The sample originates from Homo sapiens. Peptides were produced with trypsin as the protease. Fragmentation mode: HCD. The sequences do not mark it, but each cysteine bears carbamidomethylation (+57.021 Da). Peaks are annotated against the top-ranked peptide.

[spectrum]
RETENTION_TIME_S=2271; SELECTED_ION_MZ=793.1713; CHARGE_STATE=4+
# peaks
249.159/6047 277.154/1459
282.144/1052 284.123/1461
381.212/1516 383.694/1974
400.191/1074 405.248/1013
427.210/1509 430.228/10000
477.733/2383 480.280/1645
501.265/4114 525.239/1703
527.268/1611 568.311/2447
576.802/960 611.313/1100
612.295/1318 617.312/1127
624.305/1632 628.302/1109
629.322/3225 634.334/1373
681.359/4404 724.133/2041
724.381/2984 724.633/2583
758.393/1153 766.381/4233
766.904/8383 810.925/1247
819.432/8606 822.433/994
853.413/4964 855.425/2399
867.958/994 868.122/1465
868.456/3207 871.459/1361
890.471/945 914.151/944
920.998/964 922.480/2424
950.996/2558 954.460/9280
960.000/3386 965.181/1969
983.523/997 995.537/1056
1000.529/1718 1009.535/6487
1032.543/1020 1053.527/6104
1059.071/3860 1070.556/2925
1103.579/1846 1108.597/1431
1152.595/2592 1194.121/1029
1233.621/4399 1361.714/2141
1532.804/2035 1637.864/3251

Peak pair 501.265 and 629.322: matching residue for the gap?
Taking the difference yields 128.057, in agreement with glutamine (Q), residue mass 128.059.

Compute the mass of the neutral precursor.
The value is 3168.656 Da, the product of (m/z − 1.00728) and 4.

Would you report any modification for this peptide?
No reportable modification.

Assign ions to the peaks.
y4: 430.228
y5 +A: 501.265
y6 +Q: 629.322
y7 +H: 766.381
y7++: 383.694
y8 +S: 853.413
y8++: 427.210
y9 +T: 954.460
y9++: 477.733
y10 +V: 1053.527
y10++: 527.268
y11 +V: 1152.595
y11++: 576.802
y15: 1532.804
y15++: 766.904
y21+++: 758.393
y22++ +N: 1194.121
y24+++ +SK: 868.122
y25+++ +Y: 922.480
y26+++ +K: 965.181
y26++++: 724.133
b2 +YL: 277.154
b3 +K: 405.248
b4 +Y: 568.311
b13: 1637.864
b13++: 819.432
b14++ +P: 867.958
b16++ +PS: 960.000
b17++ +V: 1009.535
b18++ +V: 1059.071
b19++ +V: 1108.597
b23+++: 890.471
b24+++ +A: 914.151
y6-H2O: 611.313
y6-NH3: 612.295
b13-NH3++: 810.925
b16-H2O++: 950.996
b17-H2O++: 1000.529
b24-H2O++: 1361.714
a2: 249.159
int. PPS: 282.144
int. PGE: 284.123
int. PPSV: 381.212
int. DRQ: 400.191
int. PPSVV: 480.280
y26++++ M+1: 724.381
y26++++ M+2: 724.633
y24+++ M+1: 868.456

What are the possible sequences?
YLKYSKNILDRQDPPSVVVTSHQAPGEK
Confidence: 99%